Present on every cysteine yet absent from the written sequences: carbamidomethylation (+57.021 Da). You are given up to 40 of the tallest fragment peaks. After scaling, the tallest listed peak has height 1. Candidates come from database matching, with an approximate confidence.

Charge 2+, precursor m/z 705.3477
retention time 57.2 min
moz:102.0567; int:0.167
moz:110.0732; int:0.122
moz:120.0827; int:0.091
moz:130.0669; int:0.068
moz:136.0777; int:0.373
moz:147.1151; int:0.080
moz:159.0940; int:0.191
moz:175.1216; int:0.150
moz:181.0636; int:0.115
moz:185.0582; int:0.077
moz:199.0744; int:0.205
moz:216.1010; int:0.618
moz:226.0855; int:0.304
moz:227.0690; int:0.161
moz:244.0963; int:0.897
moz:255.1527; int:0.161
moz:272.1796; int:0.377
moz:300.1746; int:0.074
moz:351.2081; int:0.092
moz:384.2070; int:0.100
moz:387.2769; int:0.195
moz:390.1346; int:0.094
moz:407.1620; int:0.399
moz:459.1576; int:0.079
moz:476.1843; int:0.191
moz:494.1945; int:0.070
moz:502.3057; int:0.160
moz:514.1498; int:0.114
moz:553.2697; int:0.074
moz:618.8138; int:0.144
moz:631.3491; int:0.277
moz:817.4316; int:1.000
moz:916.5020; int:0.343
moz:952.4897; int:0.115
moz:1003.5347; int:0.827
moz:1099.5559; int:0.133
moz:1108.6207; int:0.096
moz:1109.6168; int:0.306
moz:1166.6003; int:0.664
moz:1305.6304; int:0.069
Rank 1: NEYSVWEDLVR [99%]
Modified residues: none; Chemical formula: C63H92N16O21; Calculated monoisotopic mass: 1408.6623 Da; Precursor error: +13.2 ppm; Cleavages seen: 8 of 10; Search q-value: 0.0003; Residues the ladder does not order: N1-E2, L9-V10
Explained peaks: 102.0567 -> Imm-E; 136.0777 -> Imm-Y; 159.0940 -> Imm-W; 175.1216 -> y1; 216.1010 -> a2; 226.0855 -> b2-H2O; 227.0690 -> b2-NH3; 244.0963 -> b2; 387.2769 -> y3; 390.1346 -> b3-NH3; 407.1620 -> b3; 476.1843 -> b4-H2O; 494.1945 -> b4; 502.3057 -> y4; 631.3491 -> y5; 817.4316 -> y6; 916.5020 -> y7; 1003.5347 -> y8; 1166.6003 -> y9
Probable second peptide in the scan: EDGDDVFVHFSAIQSDGFK, 3+, precursor 705.00. Ions: 147.1151 -> y1; 351.2081 -> y3; 553.2697 -> y5; 952.4897 -> y9; 1099.5559 -> y10

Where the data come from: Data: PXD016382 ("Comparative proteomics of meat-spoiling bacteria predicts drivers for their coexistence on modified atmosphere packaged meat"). Enzyme: trypsin. Spectra from Q Exactive HF-X, fragmentation method HCD.